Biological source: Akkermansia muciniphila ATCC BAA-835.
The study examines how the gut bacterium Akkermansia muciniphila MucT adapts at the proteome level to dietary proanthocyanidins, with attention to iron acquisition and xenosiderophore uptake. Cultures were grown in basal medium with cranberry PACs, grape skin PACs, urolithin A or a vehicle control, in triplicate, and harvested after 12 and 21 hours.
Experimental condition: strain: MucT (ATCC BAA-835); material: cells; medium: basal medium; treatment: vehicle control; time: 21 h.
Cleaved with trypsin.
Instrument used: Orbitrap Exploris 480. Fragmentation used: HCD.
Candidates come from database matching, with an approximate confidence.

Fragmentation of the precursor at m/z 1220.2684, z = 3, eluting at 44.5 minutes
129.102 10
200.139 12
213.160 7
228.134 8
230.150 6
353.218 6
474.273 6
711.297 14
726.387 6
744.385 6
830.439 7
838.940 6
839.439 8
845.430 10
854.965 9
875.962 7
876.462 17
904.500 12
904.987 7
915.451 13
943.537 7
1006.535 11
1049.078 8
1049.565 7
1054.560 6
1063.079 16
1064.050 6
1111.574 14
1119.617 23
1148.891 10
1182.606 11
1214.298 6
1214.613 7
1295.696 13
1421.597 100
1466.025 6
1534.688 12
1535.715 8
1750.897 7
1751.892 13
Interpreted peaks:
200.139	a2+
213.160	internal IV
228.134	b2+
230.150	internal TK
711.297	y14++
726.387	b7-H2O+
744.385	b7+
845.430	y8+
854.965	b17++
904.500	b18++
915.451	b9+
1006.535	b20++
1054.560	b21-NH3++
1063.079	b21++
1111.574	b11+
1119.617	b22++
1182.606	b12+
1214.613	parent-NH3+++
1295.696	b13+
1421.597	y14+
1534.688	y15+
Likeliest peptide: NITKDTAGNPVALGDKIVTCIIPCGTCDACLNTPAR
Certainty: 90%
Next best: none in contention
Modifications: none | Elemental formula: C153H260N44O51S4 | Calculated mass: 3657.7987 Da | Bond coverage: 12 of 35 | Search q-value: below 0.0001 | Protein match: Alcohol dehydrogenase zinc-binding domain protein (Amuc_2116, B2UPP7) | Residues whose order the peaks leave open: N1-I2, T3-A7, G8-N9, P10-V11, G14-I17, T19-C20, P23-D28, A29-R36